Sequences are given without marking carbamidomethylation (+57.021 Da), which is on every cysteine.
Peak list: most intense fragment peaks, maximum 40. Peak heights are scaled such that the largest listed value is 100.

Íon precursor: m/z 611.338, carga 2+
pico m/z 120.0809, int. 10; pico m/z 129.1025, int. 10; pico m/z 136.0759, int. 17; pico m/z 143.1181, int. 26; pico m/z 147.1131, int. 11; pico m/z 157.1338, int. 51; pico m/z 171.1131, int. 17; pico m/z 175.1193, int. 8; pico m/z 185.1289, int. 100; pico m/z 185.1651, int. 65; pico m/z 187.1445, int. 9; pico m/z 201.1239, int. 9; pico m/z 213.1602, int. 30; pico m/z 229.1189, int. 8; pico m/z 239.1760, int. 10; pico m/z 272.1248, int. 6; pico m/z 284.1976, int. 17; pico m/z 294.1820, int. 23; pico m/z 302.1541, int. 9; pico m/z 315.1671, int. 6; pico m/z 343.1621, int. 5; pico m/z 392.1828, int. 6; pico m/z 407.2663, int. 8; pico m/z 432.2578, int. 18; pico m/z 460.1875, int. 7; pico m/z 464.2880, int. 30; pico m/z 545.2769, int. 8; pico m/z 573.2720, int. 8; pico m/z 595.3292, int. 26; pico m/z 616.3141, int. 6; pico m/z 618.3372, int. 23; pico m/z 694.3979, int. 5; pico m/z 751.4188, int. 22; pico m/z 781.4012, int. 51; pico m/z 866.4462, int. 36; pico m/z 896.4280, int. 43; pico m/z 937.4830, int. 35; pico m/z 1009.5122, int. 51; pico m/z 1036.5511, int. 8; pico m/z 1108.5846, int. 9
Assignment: LVIDYWSLGR - almost certain, 99%
Modifications: none; Chemical formula: C58H88N14O15; Monoisotopic mass: 1220.6554 Da; Intensity explained: 38%; Cleavages seen: 7 of 9; Neutral mass: 1220.661 Da
Fragment ions: 175.1193 is y1 | 432.2578 is y4 | 618.3372 is y5 | 781.4012 is y6 | 896.4280 is y7 | 1009.5122 is y8 | 1108.5846 is y9 | 213.1602 is b2 | 185.1651 is a2 | 392.1828 is int IDY | 136.0759 is immonium Y

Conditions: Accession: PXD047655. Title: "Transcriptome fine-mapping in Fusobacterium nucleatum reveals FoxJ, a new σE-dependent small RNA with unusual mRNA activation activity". Species: Fusobacterium nucleatum subsp. nucleatum ATCC 23726. Recorded for this sample: strain: ATCC 23726; material: cells; genome: NZ_CP028109.1. Enzymatic digestion was performed using trypsin. For these measurements the instrument was Orbitrap Fusion and fragmentation was done by HCD.